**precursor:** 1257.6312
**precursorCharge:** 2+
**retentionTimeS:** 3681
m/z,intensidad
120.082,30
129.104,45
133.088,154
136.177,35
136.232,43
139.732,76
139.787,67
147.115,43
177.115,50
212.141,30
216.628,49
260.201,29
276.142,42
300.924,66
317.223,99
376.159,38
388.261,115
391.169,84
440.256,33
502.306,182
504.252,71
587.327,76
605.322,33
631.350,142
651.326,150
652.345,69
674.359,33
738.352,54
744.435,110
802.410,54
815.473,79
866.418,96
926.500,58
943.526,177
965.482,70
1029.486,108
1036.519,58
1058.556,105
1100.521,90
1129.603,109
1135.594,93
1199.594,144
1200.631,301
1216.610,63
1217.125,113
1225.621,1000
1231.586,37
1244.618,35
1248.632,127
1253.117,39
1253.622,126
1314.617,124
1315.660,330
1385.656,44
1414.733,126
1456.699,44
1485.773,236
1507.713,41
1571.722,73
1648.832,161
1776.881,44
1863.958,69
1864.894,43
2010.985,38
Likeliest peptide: KM[Oxidation]DLFSQYAVDAADQALENAGLK
Match confidence: confident
Chemical formula: C109H172N28O38S
Calculated monoisotopic mass: 2513.2108 Da
Precursor error: +14.7 ppm
Explained intensity: 82%
Cleavages seen: 21 of 22
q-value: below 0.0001
Assignments: 120.082 = imm F, 129.104 = y1-H2O, 147.115 = y1, 212.141 = b2-CH4SO, 260.201 = y2, 276.142 = b2, 317.223 = y3, 376.159 = int M[Oxidation]DL, 388.261 = y4, 391.169 = b3, 440.256 = b4-CH4SO, 502.306 = y5, 504.252 = b4, 587.327 = b5-CH4SO, 631.350 = y6, 651.326 = b5, 674.359 = b6-CH4SO, 738.352 = b6, 744.435 = y7, 815.473 = y8, 866.418 = b7, 926.500 = y9-NH3, 943.526 = y9, 965.482 = b8-CH4SO, 1029.486 = b8, 1036.519 = b9-CH4SO, 1058.556 = y10, 1100.521 = b9, 1129.603 = y11, 1135.594 = b10-CH4SO, 1199.594 = b10, 1200.631 = y12, 1225.621 = precursor-CH4SO++, 1248.632 = precursor-H2O++, 1314.617 = b11, 1315.660 = y13, 1385.656 = b12, 1414.733 = y14, 1456.699 = b13, 1485.773 = y15, 1571.722 = b14, 1648.832 = y16, 1776.881 = y17, 1863.958 = y18, 2010.985 = y19

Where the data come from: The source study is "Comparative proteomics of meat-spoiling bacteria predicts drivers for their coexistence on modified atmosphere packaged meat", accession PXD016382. Sample conditions: material: bacterial cells; medium: meat simulation medium; time: exponential growth phase. Protease used: trypsin. Instrument: Q Exactive HF-X (fragmentation by HCD).